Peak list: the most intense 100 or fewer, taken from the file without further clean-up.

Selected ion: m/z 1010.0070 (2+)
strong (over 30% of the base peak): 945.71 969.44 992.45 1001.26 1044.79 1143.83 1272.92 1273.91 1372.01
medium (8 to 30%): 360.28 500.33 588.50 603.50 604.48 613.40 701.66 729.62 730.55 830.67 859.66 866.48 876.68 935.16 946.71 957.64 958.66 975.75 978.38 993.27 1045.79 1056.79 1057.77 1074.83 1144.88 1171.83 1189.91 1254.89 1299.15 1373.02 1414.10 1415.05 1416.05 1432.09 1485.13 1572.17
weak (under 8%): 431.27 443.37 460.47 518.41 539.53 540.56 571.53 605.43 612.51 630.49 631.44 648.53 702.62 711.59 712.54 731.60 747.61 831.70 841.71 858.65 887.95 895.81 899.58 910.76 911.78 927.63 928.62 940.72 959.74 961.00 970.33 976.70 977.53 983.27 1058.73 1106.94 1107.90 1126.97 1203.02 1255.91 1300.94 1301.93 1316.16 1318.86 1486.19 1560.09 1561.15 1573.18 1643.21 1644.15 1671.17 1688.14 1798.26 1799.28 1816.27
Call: QTM[+15.9949]ASLVEVVDELQQQGK
Confidence: confident
Mass error: +0.2 ppm
Share of listed intensity explained: 72%
Protein match: protein-disulfide reductase (SELMODRAFT_440252, D8RAI0)
Location: 46-63
Protein's organism: Selaginella moellendorffii
Residues whose order the peaks leave open: Q1-T2, G17-K18
Assignments: [(460.47, "y4+"), (588.50, "y5+"), (701.66, "y6+"), (830.67, "y7+"), (945.71, "y8+"), (1044.79, "y9+"), (1143.83, "y10+"), (1272.92, "y11+"), (1372.01, "y12+"), (1485.13, "y13+"), (1572.17, "y14+"), (1643.21, "y15+"), (895.81, "y16++"), (648.53, "b6+"), (747.61, "b7+"), (876.68, "b8+"), (975.75, "b9+"), (1074.83, "b10+"), (1189.91, "b11+"), (1318.86, "b12+"), (1432.09, "b13+"), (1560.09, "b14+"), (1688.14, "b15+"), (1816.27, "b16+"), (443.37, "y4-NH3+"), (571.53, "y5-NH3+"), (927.63, "y8-H2O+"), (1254.89, "y11-H2O+"), (360.28, "b3-NH3+"), (518.41, "b5-NH3+"), (630.49, "b6-H2O+"), (631.44, "b6-NH3+"), (729.62, "b7-H2O+"), (730.55, "b7-NH3+"), (858.65, "b8-H2O+"), (859.66, "b8-NH3+"), (957.64, "b9-H2O+"), (958.66, "b9-NH3+"), (1056.79, "b10-H2O+"), (1057.77, "b10-NH3+"), (1171.83, "b11-H2O+"), (1300.94, "b12-H2O+"), (1301.93, "b12-NH3+"), (1671.17, "b15-NH3+"), (1798.26, "b16-H2O+"), (1001.26, "parent-H2O++"), (702.62, "y6+ isotope"), (731.60, "b7-NH3+ isotope"), (831.70, "y7+ isotope"), (946.71, "y8+ isotope"), (959.74, "b9-NH3+ isotope"), (976.70, "b9+ isotope"), (1045.79, "y9+ isotope"), (1058.73, "b10-NH3+ isotope"), (1144.88, "y10+ isotope"), (1273.91, "y11+ isotope"), (1373.02, "y12+ isotope"), (1486.19, "y13+ isotope"), (1561.15, "b14+ isotope"), (1573.18, "y14+ isotope"), (1644.15, "y15+ isotope"), (1799.28, "b16-H2O+ isotope")]

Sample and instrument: The sample originates from Selaginella moellendorffii. Sample conditions: run type: fraction series; material: green tissue; extract: native protein extract, size exclusion chromatography; fraction: SEC fraction 23. Digestion protease: trypsin. Spectrometer: Orbitrap Fusion Lumos. Fragment m/z values are accurate only to about 0.5.